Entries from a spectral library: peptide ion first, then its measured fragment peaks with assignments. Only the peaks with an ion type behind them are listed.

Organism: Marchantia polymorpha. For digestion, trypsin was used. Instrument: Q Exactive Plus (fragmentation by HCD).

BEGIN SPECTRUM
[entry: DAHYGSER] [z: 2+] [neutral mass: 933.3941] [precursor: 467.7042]
# M/Z	Intensity	annotation
611.278	10000	y5
175.119	9477	y1
110.072	9370	H immonium
374.672	8714	y6(2+)
448.214	6445	y4
324.130	5120	b3
136.076	1479	Y immonium
459.197	1376	a4
410.192	1333	y7(2+)
159.077	1274	a2
306.118	1262	b3-H2O
112.087	1248	R-NH3 immonium
209.105	1233	int. AH
158.092	1117	y1-NH3
102.055	1096	E immonium
748.333	868	y6
273.133	721	int. HY-CO
301.130	711	int. HY
458.699	690	precursor-H2O(2+)
287.133	579	y2-NH3
487.193	458	b4
431.190	350	y4-NH3
544.218	321	b5
157.108	311	y1-H2O
304.161	279	y2
END SPECTRUM
Confidence: near certain, 99%

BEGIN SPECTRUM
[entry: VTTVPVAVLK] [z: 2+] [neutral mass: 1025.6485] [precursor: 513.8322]
# M/Z	Intensity	annotation
626.422	10000	y6
173.128	5044	a2
826.537	4150	y8
284.160	3857	b3-H2O
201.123	2764	b2
367.233	2441	int. VPVA
313.714	1794	y6(2+)
183.112	1750	b2-H2O
268.165	1432	int. PVA
725.490	1201	y7
927.585	1178	y9
480.318	905	int. PVAVL
359.264	711	y3
430.301	699	y4
383.227	604	b4-H2O
302.170	559	b3
260.196	530	y2
185.091	501	int. TT-H2O
147.113	495	y1
197.128	399	int. VP
129.102	375	y1-H2O
130.086	293	y1-NH3
169.133	283	int. VP-CO
203.102	268	int. TT
363.248	182	y7(2+)
529.370	168	y5
175.107	132	int. TT-CO
650.387	132	b7-H2O
909.572	110	y9-H2O
END SPECTRUM
Confidence: near certain, 99%

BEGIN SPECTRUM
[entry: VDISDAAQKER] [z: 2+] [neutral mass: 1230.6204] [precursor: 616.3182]
# M/Z	Intensity	annotation
904.447	10000	y8
509.269	9434	y9(2+)
452.727	4597	y8(2+)
215.102	4338	b2
566.783	4314	y10(2+)
817.414	4282	y7
702.389	3989	y6
631.352	3196	y5
1017.531	2717	y9
201.123	2715	int. IS
175.118	2356	y1
187.107	1821	a2
1132.562	1570	y10
432.255	1200	y3
173.128	1128	int. IS-CO
560.317	1092	y4
409.210	1033	y7(2+)
328.186	960	b3
316.150	811	int. DIS
304.161	775	y2
229.118	762	int. DI
351.697	749	y6(2+)
101.071	699	Q immonium
415.222	644	b4
530.240	547	b5
886.434	536	y8-H2O
800.382	512	b8
500.265	510	y9-H2O(2+)
887.421	500	y8-NH3
298.139	388	int. DIS-H2O
101.108	361	K immonium
274.102	360	int. SDA
203.066	347	int. SD
102.055	334	E immonium
183.113	324	int. IS-H2O
512.231	284	b5-H2O
543.290	277	y4-NH3
END SPECTRUM
Confidence: near certain, 99%

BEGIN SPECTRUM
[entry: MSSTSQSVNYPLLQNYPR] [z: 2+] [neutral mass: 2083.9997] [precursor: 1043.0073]
# M/Z	Intensity	annotation
1000.556	10000	y8
1277.662	5210	y10
1463.765	2800	y12
1163.626	2573	y9
272.172	2290	y2
677.338	2196	y5
1376.722	1851	y11
549.277	1372	y4
790.415	1147	y6
1085.446	1117	b10
175.118	1005	y1
216.097	872	int. SQ
1034.500	805	precursor-NH3(2+)
389.147	769	b4-H2O
435.233	739	y3
622.249	722	b6
104.053	589	M immonium
136.076	586	Y immonium
922.389	555	b9
691.267	476	b7-H2O
1260.622	443	y10-NH3
219.079	409	b2
604.237	398	b6-H2O
288.099	397	b3-H2O
101.071	387	Q immonium
1068.429	366	b10-NH3
189.087	361	int. ST
END SPECTRUM
Confidence: near certain, 99%

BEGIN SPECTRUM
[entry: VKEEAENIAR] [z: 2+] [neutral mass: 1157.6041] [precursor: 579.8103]
# M/Z	Intensity	annotation
931.447	10000	y8
530.275	5334	y9(2+)
802.404	3052	y7
673.362	2194	y6
228.170	1996	b2
357.213	1010	b3
602.325	909	y5
175.119	889	y1
913.438	828	y8-H2O
473.282	784	y4
521.762	607	y9-NH3(2+)
246.156	403	y2
1059.543	312	y9
101.108	294	K immonium
211.144	292	b2-NH3
339.202	236	b3-H2O
784.397	236	y7-H2O
259.092	192	int. EE
231.097	189	int. EE-CO
END SPECTRUM
Confidence: near certain, 99%